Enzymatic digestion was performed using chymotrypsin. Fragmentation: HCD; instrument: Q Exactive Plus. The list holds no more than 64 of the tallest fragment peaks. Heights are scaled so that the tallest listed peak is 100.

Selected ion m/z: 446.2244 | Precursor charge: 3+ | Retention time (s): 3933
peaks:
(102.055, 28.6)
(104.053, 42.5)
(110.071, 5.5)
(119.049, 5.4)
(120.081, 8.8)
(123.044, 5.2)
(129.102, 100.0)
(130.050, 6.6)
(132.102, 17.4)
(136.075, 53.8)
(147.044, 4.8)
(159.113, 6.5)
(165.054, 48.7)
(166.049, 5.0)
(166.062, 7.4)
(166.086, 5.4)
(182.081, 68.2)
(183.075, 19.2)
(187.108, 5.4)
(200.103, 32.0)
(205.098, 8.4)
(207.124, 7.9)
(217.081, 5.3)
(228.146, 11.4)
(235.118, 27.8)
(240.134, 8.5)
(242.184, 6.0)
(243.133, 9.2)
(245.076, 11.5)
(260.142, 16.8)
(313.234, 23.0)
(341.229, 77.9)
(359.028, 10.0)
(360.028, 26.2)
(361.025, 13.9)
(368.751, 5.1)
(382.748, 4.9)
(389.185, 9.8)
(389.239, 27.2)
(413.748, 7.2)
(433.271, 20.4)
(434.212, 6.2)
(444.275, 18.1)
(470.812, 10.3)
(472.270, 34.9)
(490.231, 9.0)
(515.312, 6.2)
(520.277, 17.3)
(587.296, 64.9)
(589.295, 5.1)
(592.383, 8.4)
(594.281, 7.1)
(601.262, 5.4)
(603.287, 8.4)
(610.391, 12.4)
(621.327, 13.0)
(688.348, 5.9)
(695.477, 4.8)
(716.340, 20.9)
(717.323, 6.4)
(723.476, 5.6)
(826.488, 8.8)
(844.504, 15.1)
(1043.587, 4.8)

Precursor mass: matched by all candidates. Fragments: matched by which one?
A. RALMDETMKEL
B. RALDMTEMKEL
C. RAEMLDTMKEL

Answer: A
The number of matched b and y ions is 10 for A, 8 for B and 7 for C.

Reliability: 99%
Matched peaks: b3 at 341.229 | b5 at 587.296 | imm(M) at 104.053 | b4 at 472.270 | imm(E) at 102.055 | y3 at 389.239 | a3 at 313.234 | b6 at 716.340 | a4 at 444.275 | y1 at 132.102 | y4 at 520.277 | y5 at 621.327 | b2 at 228.146 | int MKE at 389.185 | y2-H2O at 243.133 | int ETMK at 490.231 | b10 2+ at 603.287 | b10-H2O 2+ at 594.281 | a6 at 688.348